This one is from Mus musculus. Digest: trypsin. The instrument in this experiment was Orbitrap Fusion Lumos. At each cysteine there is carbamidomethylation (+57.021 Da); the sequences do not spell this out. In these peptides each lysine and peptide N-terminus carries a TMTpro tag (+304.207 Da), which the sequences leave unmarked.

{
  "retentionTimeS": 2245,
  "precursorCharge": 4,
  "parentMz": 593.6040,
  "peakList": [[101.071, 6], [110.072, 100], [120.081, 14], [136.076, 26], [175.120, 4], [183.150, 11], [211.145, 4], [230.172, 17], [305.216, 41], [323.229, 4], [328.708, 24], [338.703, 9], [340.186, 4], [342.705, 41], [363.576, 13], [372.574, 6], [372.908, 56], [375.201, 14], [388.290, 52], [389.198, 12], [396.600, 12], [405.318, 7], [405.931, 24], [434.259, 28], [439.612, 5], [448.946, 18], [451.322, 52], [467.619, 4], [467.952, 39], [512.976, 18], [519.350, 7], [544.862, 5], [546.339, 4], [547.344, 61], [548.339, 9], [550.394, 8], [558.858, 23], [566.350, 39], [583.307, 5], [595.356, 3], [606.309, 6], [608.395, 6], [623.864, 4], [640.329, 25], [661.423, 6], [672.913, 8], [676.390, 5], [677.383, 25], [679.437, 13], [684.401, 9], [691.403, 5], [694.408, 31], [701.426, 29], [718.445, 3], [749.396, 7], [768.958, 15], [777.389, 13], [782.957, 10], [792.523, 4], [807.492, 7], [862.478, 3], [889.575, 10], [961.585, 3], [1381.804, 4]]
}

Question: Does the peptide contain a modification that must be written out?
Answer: No, none to report.

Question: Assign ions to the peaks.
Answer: y1 +K 451.322 | y2 +D 566.350 | y3 +Q 694.408 | y4 +I 807.492 | b1 +E 434.259 | b2 +L 547.344 | b3 +H 684.401 | b3^2+ 342.705 | b4^2+ +K 558.858 | b4^3+ 372.908 | b5^2+ +V 608.395 | b5^3+ 405.931 | b6^2+ +E 672.913 | b6^3+ 448.946 | b7^2+ +G 701.426 | b7^3+ 467.952 | b8^2+ +Y 782.957 | y2-H2O 548.339 | y3-NH3 677.383 | y3-H2O^2+ 338.703 | a2 519.350 | internal KVE 661.423 | internal KVEG 718.445 | immonium Q 101.071 | immonium H 110.072 | immonium Y 136.076 | cleaved tag 305.216

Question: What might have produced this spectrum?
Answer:
1. ELHKVEGYIQDK (99%)
Likely co-fragmented peptide: YDGHLPIEVK/3 at m/z 593.68, with y2 550.394 | b2 583.307 | b3 640.329 | y3 679.437 | b4 777.389 | y4 792.523 | y5 889.575